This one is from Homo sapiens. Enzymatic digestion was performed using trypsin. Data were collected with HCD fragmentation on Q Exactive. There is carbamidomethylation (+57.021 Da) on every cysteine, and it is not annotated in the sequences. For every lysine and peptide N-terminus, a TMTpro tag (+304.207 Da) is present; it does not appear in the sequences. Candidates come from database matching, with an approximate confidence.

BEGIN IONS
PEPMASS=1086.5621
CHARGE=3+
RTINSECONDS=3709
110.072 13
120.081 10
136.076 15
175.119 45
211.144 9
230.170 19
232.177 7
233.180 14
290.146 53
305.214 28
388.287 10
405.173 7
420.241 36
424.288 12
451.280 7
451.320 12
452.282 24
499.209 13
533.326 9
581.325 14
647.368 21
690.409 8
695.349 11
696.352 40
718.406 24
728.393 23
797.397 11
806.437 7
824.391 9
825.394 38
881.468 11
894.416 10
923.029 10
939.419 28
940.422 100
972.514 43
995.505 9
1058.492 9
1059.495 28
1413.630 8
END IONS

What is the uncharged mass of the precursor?
The expression (m/z − 1.00728) × 3 evaluates to 3256.664 Da.

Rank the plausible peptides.
1) DINAYNCEEPTEKLPFPIIDDR	high, 99%

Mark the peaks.
y2 290.146, y1 175.119, y8 972.514, b1 420.241, intact tag 305.214, b4 718.406, y6 728.393, b3 647.368, Imm-Y 136.076, b5 881.468, y13++ 923.029, Imm-F 120.081, b6 995.505, int(LP) 211.144, b2 533.326, b9 1413.630, a4 690.409, y3 405.173

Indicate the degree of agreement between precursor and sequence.
By calculation the m/z is 1086.5597, which means an error of +2.3 ppm.

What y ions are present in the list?
y1, y2, y3, y6, y8 and y13.